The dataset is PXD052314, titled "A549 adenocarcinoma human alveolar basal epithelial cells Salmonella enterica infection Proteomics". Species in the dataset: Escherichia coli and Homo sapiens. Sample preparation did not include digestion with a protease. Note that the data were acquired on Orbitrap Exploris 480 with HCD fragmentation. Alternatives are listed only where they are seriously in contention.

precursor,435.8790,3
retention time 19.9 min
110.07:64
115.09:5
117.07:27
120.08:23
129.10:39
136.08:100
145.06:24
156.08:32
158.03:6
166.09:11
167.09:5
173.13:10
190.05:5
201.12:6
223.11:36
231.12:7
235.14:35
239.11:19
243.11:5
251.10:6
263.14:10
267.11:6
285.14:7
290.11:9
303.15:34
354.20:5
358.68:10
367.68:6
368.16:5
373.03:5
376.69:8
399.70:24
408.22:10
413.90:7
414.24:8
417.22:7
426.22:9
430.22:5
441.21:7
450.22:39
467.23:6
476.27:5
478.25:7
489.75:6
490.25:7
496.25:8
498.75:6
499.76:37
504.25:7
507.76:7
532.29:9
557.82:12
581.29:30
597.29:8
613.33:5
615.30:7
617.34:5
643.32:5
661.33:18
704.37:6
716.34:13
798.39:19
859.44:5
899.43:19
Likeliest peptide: GSYVTHETKHF
Match probability: 0.99
Modifications: none; Chemical formula: C59H84N16O18; Precursor mass error: +0.2 ppm; Share of listed intensity explained: 68%; Backbone bonds with an ion: 8 of 10; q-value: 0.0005; Precursor neutral mass: 1304.615 Da; Residues whose order the peaks leave open: G1-S2, T8-K9
Matched peaks: {"imm Y": 136.08, "imm H": 110.07, "y7++": 450.22, "y8++": 499.76, "internal SY-CO": 223.11, "internal YV-CO": 235.14, "y2": 303.15, "y9++": 581.29, "a2": 117.07, "y6++": 399.70, "b2": 145.06, "imm F": 120.08, "internal TH": 239.11, "y6": 798.39, "y7": 899.43, "y5": 661.33, "y1": 166.09, "internal VT-CO": 173.13, "internal YV": 263.14, "y4": 532.29, "b3-H2O": 290.11, "internal HETK": 496.25, "y7-H2O++": 441.21, "y2-H2O": 285.14, "internal HE": 267.11, "internal SY": 251.10, "internal VT": 201.12, "y5-H2O": 643.32, "internal THE": 368.16}